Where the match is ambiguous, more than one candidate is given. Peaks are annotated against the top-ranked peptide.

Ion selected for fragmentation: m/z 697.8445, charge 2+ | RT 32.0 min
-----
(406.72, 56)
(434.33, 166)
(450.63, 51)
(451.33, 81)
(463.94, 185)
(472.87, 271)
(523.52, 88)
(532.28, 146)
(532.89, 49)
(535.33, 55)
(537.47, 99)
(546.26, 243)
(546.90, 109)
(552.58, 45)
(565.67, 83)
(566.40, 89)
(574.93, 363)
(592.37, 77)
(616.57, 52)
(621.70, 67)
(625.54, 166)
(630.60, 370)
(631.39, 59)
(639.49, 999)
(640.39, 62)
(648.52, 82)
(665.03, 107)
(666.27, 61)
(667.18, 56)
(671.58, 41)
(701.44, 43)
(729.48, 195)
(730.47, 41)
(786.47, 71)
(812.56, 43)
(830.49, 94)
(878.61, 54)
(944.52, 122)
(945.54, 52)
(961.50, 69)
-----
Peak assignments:
| m/z | ion |
|---|---|
| 451.33 | y4 |
| 961.50 | y9 |
| 434.33 | b1 |
| 535.33 | b2 |
| 592.37 | b3 |
| 729.48 | b4 |
| 830.49 | b5 |
| 944.52 | b6 |
| 574.93 | b8^2 |
| 639.49 | b9^2 |
| 786.47 | y7-17 |
| 812.56 | b5-18 |
| 630.60 | b9-18^2 |
| 701.44 | a4 |
| 730.47 | b4 M+1 |
| 945.54 | b6 M+1 |
Rank 1: [iTRAQ8plex]-ETGHTNFGEV
Est. probability: 0.99
Could also be: none in contention
Elemental formula: C53[13C]7H91N16[15N]O21
Intensity explained: 55%
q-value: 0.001

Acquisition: The sample under study is from Rattus rattus. Sample details: material: INS-1E insulinoma cells; strain: INS-1E. The digesting enzyme was trypsin. Acquisition: CID on LTQ Orbitrap Velos. Expect fragment mass errors of up to 0.5 m/z.